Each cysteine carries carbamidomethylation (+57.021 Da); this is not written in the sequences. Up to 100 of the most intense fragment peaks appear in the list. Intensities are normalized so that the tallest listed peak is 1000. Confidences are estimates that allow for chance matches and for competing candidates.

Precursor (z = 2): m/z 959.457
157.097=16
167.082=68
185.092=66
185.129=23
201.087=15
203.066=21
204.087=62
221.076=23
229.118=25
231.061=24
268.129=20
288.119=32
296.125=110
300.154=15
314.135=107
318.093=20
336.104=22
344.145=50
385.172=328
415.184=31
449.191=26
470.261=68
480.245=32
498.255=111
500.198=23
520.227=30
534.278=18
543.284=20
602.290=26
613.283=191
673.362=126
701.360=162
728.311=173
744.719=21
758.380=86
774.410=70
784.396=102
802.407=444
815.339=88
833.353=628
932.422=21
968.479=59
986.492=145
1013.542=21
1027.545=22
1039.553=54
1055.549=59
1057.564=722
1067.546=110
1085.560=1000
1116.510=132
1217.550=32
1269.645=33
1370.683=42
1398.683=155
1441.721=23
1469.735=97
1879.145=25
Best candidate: ETRSQVTPSVPSEALDDS (0.99)
Elemental formula: C78H128N22O34; Calculated monoisotopic mass: 1916.8963 Da; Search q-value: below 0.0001; Order not fixed by the main ion series: E1-Q5, P8-S9, P11-S12, D17-S18
Assigned peaks: y2 221.076; y3 336.104; y4 449.191; y5 520.227; y8 833.353; y9 932.422; y11 1116.510; y12 1217.550; b5 602.290; b6 701.360; b7 802.407; b9 986.492; b10 1085.560; b10(2+) 543.284; b12 1269.645; b13 1398.683; b14 1469.735; y2-18 203.066; y3-18 318.093; y8-18 815.339; b7-18 784.396; b9-18 968.479; b10-18 1067.546; b10-18(2+) 534.278; a6 673.362; a7 774.410; a10 1057.564; a14 1441.721; int(PS-28) 157.097; int(PS-18) 167.082; int(PS) 185.092; int(AL) 185.129; int(EA) 201.087; int(LD) 229.118; int(DD) 231.061; int(SEA) 288.119; int(PSE-18) 296.125; int(ALD) 300.154; int(PSE) 314.135; int(LDD) 344.145; int(PSEA) 385.172; int(ALDD) 415.184; int(PSEAL) 498.255; int(PSEALD) 613.283

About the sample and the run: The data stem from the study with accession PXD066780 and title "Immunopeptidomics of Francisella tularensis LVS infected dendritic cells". The spectra come from peptides that were not subjected to protease digestion. Note that the instrument was Q Exactive.